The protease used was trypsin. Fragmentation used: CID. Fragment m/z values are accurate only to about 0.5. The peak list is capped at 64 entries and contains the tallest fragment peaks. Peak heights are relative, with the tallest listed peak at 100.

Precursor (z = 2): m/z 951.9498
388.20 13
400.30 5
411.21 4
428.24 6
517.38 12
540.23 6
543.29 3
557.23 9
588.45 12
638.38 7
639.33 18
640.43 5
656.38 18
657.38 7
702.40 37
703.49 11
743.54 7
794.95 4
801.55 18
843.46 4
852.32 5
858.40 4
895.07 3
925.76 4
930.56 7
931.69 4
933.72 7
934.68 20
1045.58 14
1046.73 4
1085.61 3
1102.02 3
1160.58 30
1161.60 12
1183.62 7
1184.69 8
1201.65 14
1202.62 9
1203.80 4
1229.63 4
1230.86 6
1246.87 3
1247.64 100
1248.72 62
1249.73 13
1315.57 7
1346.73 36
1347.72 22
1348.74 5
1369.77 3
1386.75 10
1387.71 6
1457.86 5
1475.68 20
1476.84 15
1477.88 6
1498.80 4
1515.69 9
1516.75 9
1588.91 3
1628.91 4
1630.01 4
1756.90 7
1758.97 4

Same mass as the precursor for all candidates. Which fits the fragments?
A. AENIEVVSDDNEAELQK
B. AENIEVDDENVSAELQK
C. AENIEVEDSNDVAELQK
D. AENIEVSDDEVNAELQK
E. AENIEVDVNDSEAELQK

Option: D; peptide: AENIEVSDDEVNAELQK.

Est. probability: 0.99
Assignments:
388.20  y3
400.30  a4
411.21  b4-NH3
428.24  b4
517.38  y4
540.23  b5-NH3
557.23  b5
588.45  y5
638.38  b6-H2O
639.33  b6-NH3
640.43  b6-NH3 iso1
656.38  b6
657.38  b6 iso1
702.40  y6
703.49  y6 iso1
743.54  b7
794.95  y14²⁺
801.55  y7
858.40  b8
930.56  y8
931.69  y8 iso1
1045.58  y9
1046.73  y9 iso1
1085.61  b10-NH3
1160.58  y10
1161.60  y10 iso1
1183.62  b11-H2O
1184.69  b11-NH3
1201.65  b11
1202.62  b11 iso1
1229.63  y11-H2O
1247.64  y11
1248.72  y11 iso1
1315.57  b12
1346.73  y12
1347.72  y12 iso1
1369.77  b13-NH3
1386.75  b13
1387.71  b13 iso1
1457.86  y13-H2O
1475.68  y13
1476.84  y13 iso1
1498.80  b14-NH3
1515.69  b14
1516.75  b14 iso1
1588.91  y14
1628.91  b15
1630.01  b15 iso1
1756.90  b16